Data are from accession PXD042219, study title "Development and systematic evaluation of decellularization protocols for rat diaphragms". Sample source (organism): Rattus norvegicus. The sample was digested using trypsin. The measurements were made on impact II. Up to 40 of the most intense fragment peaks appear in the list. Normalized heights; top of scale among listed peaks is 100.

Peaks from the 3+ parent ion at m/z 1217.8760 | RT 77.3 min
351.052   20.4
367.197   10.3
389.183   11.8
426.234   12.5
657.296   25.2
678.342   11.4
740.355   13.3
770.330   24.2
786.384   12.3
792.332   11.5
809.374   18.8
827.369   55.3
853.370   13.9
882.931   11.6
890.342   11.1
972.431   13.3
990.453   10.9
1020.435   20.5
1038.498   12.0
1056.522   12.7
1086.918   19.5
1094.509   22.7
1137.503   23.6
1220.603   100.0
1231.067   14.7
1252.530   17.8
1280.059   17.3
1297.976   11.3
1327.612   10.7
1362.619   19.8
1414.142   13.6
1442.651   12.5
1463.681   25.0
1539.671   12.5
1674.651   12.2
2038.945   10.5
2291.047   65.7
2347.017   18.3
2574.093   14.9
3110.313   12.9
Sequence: GSQGSQGPAGPPGPP(ox)GPP(ox)GPP(ox)GVSGGGYDFGFEGDFYR - 15%; GSQGSQGPAGPP(ox)GPPGPP(ox)GPP(ox)GVSGGGYDFGFEGDFYR - 15%
These differ only in where the modification sits.
Measured neutral mass: 3650.606 Da
Explained peaks (first sequence): 367.197 is int PP(ox)GV | 657.296 is y5 | 770.330 is b9 | 827.369 is b10 | 972.431 is y8-H2O | 1020.435 is y19^2 | 1137.503 is y9 | 1252.530 is y10 | 1327.612 is b16-H2O | 1442.651 is b17 | 2347.017 is y23-NH3 | 2574.093 is y25